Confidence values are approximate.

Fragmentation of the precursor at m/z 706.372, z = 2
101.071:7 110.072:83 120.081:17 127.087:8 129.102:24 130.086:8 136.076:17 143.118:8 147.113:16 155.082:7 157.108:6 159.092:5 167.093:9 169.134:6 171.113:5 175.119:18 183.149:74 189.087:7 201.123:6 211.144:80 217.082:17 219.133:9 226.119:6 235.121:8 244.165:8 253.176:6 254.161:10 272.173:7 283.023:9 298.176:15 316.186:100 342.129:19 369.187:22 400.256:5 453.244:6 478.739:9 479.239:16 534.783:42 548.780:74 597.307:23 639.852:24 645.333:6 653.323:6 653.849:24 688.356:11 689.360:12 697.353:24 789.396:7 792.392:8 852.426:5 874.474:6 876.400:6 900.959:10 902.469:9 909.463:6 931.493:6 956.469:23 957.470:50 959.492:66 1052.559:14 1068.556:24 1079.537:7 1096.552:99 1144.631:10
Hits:
1. RPDLYGSLGHPLS (99%)
Mods: none
Elemental formula: C63H98N18O19
Theoretical neutral mass: 1410.7256 Da
Share of listed intensity explained: 61%
Bonds covered: 8 of 12
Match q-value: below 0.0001
Protein: Deaminated glutathione amidase (Nit1, Q8VDK1)
Location: 311-323
Taxon: Mus musculus
Stretches of unproven order: R1-P2, L4-Y5, G6-L8
Identified fragments: 316.186 [y3], 1096.552 [b10], 110.072 [immonium H], 211.144 [int. PL], 183.149 [int. PL-CO], 548.780 [b10++], 959.492 [b9], 1068.556 [a10], 653.849 [b12++], 597.307 [b11++], 369.187 [b3], 136.076 [immonium Y], 298.176 [y3-H2O], 254.161 [b2], 219.133 [y2], 902.469 [b8], 143.118 [int. LG-CO], 235.121 [int. HP], 201.123 [y2-H2O], 931.493 [a9], 453.244 [y4], 645.333 [b5], 874.474 [a8], 171.113 [int. LG]

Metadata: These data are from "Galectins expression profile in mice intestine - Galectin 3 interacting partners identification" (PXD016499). Species sampled: Mus musculus. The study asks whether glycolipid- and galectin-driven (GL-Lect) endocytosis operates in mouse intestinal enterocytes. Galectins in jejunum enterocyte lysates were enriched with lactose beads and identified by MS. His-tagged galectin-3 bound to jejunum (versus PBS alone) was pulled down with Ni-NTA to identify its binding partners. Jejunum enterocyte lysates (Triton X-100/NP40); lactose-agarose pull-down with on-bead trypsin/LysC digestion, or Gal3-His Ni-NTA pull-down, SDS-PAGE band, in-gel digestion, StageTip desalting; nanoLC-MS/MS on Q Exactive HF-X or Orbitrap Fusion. Recorded for this sample: strain: C57BL/6; material: jejunum enterocytes. Digestion enzyme: trypsin. The technique used to fragment the peptides was HCD.